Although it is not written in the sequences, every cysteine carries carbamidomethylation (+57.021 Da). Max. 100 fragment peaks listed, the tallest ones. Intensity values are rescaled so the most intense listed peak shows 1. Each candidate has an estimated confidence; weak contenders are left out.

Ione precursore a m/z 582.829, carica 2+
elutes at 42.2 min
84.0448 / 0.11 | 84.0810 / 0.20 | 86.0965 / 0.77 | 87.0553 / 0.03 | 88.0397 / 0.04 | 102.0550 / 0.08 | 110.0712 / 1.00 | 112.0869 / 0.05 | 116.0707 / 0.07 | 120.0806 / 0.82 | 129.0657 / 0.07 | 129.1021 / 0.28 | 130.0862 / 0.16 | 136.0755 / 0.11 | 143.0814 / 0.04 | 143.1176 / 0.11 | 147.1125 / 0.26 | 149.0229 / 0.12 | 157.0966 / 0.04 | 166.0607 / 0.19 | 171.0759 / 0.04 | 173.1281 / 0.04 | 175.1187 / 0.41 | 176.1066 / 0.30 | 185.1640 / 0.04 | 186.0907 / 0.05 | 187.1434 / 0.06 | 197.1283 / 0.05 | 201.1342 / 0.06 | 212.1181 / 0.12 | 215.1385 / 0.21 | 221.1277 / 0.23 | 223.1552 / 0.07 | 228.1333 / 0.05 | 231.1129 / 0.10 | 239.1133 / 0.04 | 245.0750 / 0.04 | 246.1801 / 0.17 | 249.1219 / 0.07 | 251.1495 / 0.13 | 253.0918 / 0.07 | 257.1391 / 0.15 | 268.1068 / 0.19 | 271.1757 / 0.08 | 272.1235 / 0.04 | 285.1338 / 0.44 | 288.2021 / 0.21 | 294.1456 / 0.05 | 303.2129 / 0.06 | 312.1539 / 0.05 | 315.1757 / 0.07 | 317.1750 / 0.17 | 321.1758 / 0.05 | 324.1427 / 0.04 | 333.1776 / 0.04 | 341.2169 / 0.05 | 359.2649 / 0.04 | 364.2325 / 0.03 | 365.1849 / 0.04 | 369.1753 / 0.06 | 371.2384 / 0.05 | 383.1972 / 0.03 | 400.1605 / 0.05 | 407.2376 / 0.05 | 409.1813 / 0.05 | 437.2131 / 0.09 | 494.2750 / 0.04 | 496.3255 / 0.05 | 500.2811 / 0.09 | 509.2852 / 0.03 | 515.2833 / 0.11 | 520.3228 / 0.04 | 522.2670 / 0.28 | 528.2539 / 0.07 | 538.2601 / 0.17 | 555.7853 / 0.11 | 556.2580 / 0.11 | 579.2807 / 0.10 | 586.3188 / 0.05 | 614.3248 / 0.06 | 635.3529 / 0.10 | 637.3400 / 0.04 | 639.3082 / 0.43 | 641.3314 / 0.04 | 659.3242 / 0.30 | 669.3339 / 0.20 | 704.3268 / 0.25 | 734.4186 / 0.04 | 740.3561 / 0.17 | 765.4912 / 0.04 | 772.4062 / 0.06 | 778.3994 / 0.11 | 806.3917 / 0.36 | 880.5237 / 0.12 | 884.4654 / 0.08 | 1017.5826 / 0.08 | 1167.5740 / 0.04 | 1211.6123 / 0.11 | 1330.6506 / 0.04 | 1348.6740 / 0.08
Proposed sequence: FHDGVIHIVK (confidence 0.99)
Modified residues: none; Organism: Schistosoma mansoni
Labelled peaks: 84.0810 [Imm-K-NH3], 86.0965 [Imm-L/I], 88.0397 [Imm-D], 110.0712 [Imm-H], 120.0806 [Imm-F], 129.1021 [y1-H2O], 130.0862 [y1-NH3], 147.1125 [y1], 246.1801 [y2], 257.1391 [a2], 272.1235 [int. DGV], 285.1338 [b2], 359.2649 [y3], 364.2325 [int. IHI], 400.1605 [b3], 407.2376 [int. GVIH], 409.1813 [int. HDGV], 496.3255 [y4], 669.3339 [b6], 765.4912 [y7], 778.3994 [a7], 806.3917 [b7], 880.5237 [y8], 1017.5826 [y9]

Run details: The sample was taken from Schistosoma mansoni. Sample conditions: material: male posterior third (back end); time: adult, 45 days after mouse infection; sex: male. Protein digestion was performed with trypsin.